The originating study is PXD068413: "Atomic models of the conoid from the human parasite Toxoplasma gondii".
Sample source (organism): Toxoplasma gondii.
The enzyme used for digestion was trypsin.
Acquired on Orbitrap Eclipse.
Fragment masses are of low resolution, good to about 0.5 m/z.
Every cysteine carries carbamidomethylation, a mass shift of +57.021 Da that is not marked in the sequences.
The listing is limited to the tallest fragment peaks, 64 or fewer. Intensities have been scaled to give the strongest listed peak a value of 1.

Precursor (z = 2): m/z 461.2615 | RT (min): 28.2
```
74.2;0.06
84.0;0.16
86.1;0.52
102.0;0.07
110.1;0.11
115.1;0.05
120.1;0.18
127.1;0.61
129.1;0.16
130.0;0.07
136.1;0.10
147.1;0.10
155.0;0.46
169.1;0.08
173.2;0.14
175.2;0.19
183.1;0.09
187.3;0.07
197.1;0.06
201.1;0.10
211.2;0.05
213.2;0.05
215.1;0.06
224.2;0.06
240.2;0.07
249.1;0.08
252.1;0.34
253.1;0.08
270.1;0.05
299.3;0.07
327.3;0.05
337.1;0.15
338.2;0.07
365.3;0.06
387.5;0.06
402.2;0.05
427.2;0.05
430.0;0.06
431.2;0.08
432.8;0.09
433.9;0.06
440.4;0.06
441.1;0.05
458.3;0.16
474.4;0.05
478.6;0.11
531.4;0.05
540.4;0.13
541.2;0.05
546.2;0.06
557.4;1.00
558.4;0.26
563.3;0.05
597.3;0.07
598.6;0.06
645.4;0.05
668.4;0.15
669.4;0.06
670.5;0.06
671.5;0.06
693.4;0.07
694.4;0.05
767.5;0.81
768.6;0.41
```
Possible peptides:
1. GPPIPGERV: 95%
Chemical formula: C41H68N12O12 | Source protein: EF-hand domain-containing protein (TGME49_230350, A0A125YWX8) | Protein's organism: Toxoplasma gondii | Observed mass: 920.508 Da
Fragment matches:
- 557.4: y5
- 767.5: y7
- 127.1: a2
- 86.1: immonium L/I
- 155.0: b2
- 768.6: y7 13C
- 252.1: b3
- 558.4: y5 13C
- 540.4: y5-NH3
- 432.8: y8++
- 224.2: a3
- 365.3: b4
- 541.2: y5-NH3 13C